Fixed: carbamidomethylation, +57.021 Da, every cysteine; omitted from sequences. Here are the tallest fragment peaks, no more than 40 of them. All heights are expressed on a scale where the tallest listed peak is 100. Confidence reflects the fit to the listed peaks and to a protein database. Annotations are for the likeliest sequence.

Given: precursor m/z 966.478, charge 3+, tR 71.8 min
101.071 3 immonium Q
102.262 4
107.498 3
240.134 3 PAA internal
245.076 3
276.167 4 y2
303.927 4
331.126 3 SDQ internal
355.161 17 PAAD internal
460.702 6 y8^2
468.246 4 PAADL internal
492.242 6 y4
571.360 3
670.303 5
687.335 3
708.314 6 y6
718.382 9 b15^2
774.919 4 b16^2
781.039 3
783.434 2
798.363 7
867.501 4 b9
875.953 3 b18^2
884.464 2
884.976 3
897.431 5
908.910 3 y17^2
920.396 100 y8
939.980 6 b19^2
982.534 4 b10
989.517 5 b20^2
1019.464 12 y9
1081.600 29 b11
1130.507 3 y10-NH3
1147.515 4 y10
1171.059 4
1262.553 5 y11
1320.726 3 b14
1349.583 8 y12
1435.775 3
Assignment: LGQGGVQKVDVPAADLSDQVPDTDSETR, 90%
Molecular formula: C120H197N35O48; Calculated mass: 2896.4050 Da; Bonds covered: 13 of 27; Protein's organism: Mus musculus; Precursor neutral mass: 2896.412 Da; Order taken from the database: L1-V9, P12-A14, P21-D22, T23-D24, S25-E26, T27-R28

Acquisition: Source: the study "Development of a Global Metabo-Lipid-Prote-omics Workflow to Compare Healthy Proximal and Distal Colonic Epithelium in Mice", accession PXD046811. In terms of species, the sample is from Mus musculus. Proximal and distal colonic epithelium of healthy wild-type mice were compared using a combined metabolomics, lipidomics and proteomics workflow. Each colon region was sampled from four mice in three biopsies each. The proteomics data are label-free. MTBE/MeOH/NH4Cl extraction; protein pellet lysed in urea, reduced, alkylated, trypsin digested, C18 desalted; nanoLC Q Exactive HF-X, DDA, positive mode. Experimental condition: genotype: wild type; health: healthy. Proteins were proteolysed with trypsin. Peptides were fragmented with HCD and the spectra were recorded on Q Exactive HF-X.